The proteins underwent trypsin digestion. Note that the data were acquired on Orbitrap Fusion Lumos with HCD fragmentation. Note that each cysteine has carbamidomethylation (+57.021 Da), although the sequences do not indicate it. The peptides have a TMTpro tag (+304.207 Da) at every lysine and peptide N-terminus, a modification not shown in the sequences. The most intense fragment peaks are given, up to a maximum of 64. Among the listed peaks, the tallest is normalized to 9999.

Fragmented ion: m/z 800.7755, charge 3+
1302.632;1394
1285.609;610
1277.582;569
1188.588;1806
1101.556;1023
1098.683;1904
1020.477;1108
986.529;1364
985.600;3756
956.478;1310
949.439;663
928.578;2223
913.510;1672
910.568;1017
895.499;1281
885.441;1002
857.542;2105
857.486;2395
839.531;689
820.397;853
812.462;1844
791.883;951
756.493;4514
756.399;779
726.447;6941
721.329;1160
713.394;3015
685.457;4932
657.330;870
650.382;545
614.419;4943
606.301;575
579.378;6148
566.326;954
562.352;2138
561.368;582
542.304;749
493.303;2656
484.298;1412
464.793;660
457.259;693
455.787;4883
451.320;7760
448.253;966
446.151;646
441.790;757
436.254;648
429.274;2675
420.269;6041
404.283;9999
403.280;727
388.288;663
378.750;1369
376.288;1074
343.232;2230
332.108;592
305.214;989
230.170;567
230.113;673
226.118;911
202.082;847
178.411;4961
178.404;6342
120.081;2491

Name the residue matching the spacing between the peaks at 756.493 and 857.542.
Spacing 101.049 -> threonine (T), residue mass 101.048.

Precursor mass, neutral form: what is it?
First m/z − 1.00728, then × 3: 2399.305 Da.

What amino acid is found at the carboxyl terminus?
K = lysine.

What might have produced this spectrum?
VPLAATAGLNSDEMFQK [0.99]

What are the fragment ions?
F immonium (120.081); internal NS (202.082); internal TAG (230.113); whole tag (305.214); internal SDE (332.108); a1 (376.288); b1 (404.283); internal NSDE (446.151); y1 (451.320); y2-H2O (561.368); y2-NH3 (562.352); y2 (579.378); b3 (614.419); b4 (685.457); y3 (726.447); b5 (756.493); b6-H2O (839.531); y4 (857.486); b6 (857.542); y14-NH3 2+ (885.441); b7-H2O (910.568); b7 (928.578); b8 (985.600); y5 (986.529); b9 (1098.683); y6 (1101.556); y7 (1188.588); y8-NH3 (1285.609); y8 (1302.632)